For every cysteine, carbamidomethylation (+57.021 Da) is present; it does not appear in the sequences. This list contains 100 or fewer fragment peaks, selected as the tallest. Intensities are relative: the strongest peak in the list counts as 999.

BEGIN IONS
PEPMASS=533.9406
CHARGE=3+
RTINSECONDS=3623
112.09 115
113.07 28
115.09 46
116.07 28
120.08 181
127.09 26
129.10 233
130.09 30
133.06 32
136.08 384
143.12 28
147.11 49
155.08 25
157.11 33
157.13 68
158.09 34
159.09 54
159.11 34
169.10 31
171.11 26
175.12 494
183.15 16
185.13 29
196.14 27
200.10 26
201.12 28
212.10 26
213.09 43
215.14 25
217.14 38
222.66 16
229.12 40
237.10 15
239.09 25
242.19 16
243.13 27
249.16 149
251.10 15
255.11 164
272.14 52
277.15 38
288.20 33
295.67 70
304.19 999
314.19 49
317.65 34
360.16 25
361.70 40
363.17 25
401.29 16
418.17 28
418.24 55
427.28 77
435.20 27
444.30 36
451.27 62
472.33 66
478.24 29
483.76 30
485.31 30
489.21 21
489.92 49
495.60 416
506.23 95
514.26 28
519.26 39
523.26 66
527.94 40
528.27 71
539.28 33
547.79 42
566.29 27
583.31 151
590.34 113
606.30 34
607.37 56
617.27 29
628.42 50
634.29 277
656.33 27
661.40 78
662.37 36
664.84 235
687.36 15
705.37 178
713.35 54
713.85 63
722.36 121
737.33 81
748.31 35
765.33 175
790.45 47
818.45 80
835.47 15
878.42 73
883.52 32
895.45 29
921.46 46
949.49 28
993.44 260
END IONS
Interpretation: DRYAQMLDYLRR, 99%
Mods: none; Molecular formula: C69H110N22O20S; Calculated mass: 1598.7987 Da; Mass error: +0.8 ppm; Intensity explained: 73%; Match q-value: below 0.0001; Source protein: L-lysine 2,3-aminomutase (MXAN_4699, Q1D3A8); Species: Myxococcus xanthus; Order not fixed by the main ion series: L10-R11
Assigned peaks:
112.09,imm. R-NH3
136.08,imm. Y
157.11,y(1)-H2O
158.09,y(1)-NH3
175.12,y(1)
200.10,internal-AQ
201.12,internal-LD-CO
222.66,y(3)++
229.12,internal-LD
249.16,internal-YL-CO
255.11,b(2)-NH3
272.14,b(2)
277.15,internal-YL
295.67,y(4)-NH3++
304.19,y(4)++
314.19,y(2)-NH3
317.65,b(5)++
360.16,internal-MLD
361.70,y(5)++
363.17,internal-YAQ
418.17,b(3)-NH3
418.24,y(6)++
427.28,y(3)-NH3
435.20,b(3)
444.30,y(3)
478.24,a(4)
483.76,y(7)++
489.21,b(4)-NH3
495.60,y(11)+++
506.23,b(4)
519.26,internal-RYAQ
527.94,p-H2O+++
528.27,p-H2O+++ iso1
539.28,y(8)-NH3++
547.79,y(8)++
583.31,y(9)++
590.34,y(4)-NH3
606.30,a(5)
607.37,y(4)
617.27,b(5)-NH3
634.29,b(5)
656.33,y(10)-NH3++
664.84,y(10)++
705.37,y(5)-NH3
713.35,b(11)++
713.85,b(11)++ iso1
748.31,b(6)-NH3
765.33,b(6)
818.45,y(6)-NH3
835.47,y(6)
878.42,b(7)
949.49,y(7)-NH3
993.44,b(8)

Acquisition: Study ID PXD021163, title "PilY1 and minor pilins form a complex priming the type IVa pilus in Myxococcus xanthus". The sample is from Myxococcus xanthus DK 1622. Conditions of this sample: strain: DK1622 derivative. Cleavage enzyme: trypsin. Acquired on Q Exactive.